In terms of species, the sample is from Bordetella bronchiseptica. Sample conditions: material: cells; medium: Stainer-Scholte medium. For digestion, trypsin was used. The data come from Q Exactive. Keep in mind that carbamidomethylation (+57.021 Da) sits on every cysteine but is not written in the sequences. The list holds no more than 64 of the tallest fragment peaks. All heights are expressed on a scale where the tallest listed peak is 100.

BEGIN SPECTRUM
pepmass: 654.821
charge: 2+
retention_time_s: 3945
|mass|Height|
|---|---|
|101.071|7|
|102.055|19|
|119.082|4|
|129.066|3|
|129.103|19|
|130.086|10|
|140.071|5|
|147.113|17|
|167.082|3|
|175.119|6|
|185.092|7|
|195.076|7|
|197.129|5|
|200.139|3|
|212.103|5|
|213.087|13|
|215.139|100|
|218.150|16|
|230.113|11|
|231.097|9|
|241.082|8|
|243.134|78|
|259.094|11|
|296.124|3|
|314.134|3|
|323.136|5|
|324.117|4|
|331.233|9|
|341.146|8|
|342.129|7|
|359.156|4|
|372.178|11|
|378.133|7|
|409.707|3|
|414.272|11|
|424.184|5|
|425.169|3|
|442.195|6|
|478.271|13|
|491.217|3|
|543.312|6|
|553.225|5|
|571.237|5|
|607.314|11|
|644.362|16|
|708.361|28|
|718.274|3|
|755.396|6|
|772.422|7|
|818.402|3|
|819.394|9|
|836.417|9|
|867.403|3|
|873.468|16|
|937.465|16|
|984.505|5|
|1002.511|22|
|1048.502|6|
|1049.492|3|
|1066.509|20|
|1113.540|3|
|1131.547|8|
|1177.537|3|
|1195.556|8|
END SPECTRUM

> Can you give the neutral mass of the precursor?
In daltons, 1307.627, from (m/z − 1.00728) × 2.

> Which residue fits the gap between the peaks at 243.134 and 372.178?
The residue mass of glutamate (E) is 129.043, which matches the gap of 129.044.

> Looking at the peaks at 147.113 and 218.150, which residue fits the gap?
The peaks are 71.037 apart, matching alanine (A) with residue mass 71.037.

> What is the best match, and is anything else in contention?
IEETQTEM[+15.9949]LAK
Reliability: secure

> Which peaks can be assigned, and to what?
mz,ion
215.139,a2+
243.134,b2+
708.361,y6+
1002.511,y9-CH4SO+
1066.509,y9+
129.103,y1-H2O+
102.055,immonium E
147.113,y1+
937.465,y8+
644.362,y6-CH4SO+
218.150,y2+
873.468,y8-CH4SO+
478.271,y4+
213.087,ET-H2O internal
607.314,y5+
372.178,b3+
259.094,EE internal
230.113,TQ internal
414.272,y4-CH4SO+
130.086,y1-NH3+
836.417,y7+
231.097,ET internal
331.233,y3+
819.394,y7-NH3+
1195.556,y10+
241.082,EE-H2O internal
341.146,ETQ-H2O internal
1131.547,y10-CH4SO+
101.071,immonium Q
378.133,TEM[+15.9949] internal
772.422,y7-CH4SO+
1048.502,y9-H2O+
543.312,y5-CH4SO+
212.103,TQ-H2O internal
359.156,ETQ internal
200.139,y2-H2O+
1177.537,y10-H2O+
1049.492,y9-NH3+
491.217,TEM[+15.9949]L internal
409.707,y7-H2O++
818.402,y7-H2O+